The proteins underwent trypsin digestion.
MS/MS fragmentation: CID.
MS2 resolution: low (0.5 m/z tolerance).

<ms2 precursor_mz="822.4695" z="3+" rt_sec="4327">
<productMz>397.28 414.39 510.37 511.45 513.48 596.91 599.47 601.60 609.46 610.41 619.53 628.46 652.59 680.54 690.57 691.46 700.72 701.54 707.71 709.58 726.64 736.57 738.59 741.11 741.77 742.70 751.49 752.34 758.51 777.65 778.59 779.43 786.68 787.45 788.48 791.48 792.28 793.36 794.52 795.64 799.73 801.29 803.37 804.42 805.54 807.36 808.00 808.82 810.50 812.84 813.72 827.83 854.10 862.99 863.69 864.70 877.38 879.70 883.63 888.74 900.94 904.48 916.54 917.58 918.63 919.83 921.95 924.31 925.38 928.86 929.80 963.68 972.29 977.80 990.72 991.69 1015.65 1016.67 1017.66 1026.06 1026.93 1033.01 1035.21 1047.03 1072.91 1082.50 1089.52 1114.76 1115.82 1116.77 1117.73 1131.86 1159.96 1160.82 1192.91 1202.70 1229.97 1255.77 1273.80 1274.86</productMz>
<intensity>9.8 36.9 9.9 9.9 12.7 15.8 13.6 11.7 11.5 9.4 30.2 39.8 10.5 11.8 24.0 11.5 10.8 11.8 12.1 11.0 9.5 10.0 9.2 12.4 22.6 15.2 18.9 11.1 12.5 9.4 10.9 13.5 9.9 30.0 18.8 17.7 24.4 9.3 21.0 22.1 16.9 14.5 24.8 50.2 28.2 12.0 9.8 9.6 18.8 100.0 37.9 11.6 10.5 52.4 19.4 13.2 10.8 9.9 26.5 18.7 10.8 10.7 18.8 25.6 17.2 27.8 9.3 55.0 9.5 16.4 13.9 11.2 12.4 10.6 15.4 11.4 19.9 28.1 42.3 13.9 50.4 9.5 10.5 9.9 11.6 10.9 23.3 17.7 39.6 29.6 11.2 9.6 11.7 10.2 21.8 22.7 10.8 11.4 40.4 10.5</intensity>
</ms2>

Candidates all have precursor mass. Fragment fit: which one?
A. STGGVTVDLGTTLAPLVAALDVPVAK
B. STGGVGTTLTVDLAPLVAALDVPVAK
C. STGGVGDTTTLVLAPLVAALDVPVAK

Candidate C: STGGVGDTTTLVLAPLVAALDVPVAK. b and y ions matched in the spectrum: 13 for A, 14 for B and 17 for C.

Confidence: near certain
Peak labels: y4 at 414.39, y5 at 513.48, y6 at 628.46, y9 at 883.63, y12 at 1192.91, y15²⁺ at 738.59, y22²⁺ at 1082.50, b13 at 1202.70, b14 at 1273.80, b17²⁺ at 792.28, b19²⁺ at 862.99, b20²⁺ at 919.83, b22²⁺ at 1026.93, b22-H2O²⁺ at 1017.66, b24-H2O²⁺ at 1115.82, b14+i at 1274.86